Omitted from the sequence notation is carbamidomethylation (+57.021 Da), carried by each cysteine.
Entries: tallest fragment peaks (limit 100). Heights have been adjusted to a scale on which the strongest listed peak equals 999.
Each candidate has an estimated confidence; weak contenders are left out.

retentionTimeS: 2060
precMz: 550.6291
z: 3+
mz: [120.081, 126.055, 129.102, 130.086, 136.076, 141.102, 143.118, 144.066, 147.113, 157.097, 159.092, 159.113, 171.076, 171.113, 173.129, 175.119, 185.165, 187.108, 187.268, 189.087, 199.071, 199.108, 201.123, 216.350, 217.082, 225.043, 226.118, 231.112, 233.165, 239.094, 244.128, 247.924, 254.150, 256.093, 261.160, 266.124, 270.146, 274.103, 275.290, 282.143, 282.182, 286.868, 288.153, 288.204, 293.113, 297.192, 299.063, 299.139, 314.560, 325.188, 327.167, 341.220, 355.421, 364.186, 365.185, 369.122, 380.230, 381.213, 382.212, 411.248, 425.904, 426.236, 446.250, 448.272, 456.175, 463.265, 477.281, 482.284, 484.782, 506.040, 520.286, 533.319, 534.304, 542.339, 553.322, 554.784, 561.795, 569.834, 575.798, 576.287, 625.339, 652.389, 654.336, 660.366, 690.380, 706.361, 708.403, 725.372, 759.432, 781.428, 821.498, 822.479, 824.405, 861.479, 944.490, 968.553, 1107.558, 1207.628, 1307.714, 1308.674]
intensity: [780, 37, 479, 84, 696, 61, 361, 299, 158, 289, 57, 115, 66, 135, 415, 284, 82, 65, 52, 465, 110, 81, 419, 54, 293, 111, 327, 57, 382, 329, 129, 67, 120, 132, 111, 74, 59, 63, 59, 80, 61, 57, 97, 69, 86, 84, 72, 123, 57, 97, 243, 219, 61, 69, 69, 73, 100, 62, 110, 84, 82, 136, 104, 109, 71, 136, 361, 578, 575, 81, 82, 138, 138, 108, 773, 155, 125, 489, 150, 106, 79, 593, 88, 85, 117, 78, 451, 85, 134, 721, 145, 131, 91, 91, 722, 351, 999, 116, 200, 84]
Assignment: VGSVTVYYEVAGHLR - 99%
Modifications: none
Calculated monoisotopic mass: 1648.8573 Da
Bonds covered: 11 of 14
Protein match: Nuclear pore membrane glycoprotein 210 (NUP210, Q8TEM1)
Fragment ions: 175.119: y(1), 288.204: y(2), 482.284: y(4), 553.322: y(5), 652.389: y(6), 781.428: y(7), 944.490: y(8), 1107.558: y(9), 654.336: y(11)(2+), 157.097: b(2), 244.128: b(3), 382.212: y(7)-18(2+), 226.118: b(3)-18, 325.188: b(4)-18, 426.236: b(5)-18, 129.102: a(2), 266.124: internal-AGH, 270.146: internal-SVT-18, 288.153: internal-SVT, 364.186: internal-TVY, 456.175: internal-YYE, 136.076: immonium Y

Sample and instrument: Sample organism: Homo sapiens. Recorded for this sample: run type: fraction series; strain: Hep3B; material: cells; health: hepatocellular carcinoma; method: Q Exactive, data-dependent LC-MS/MS; fraction: fraction 12. Peptides were fragmented with HCD.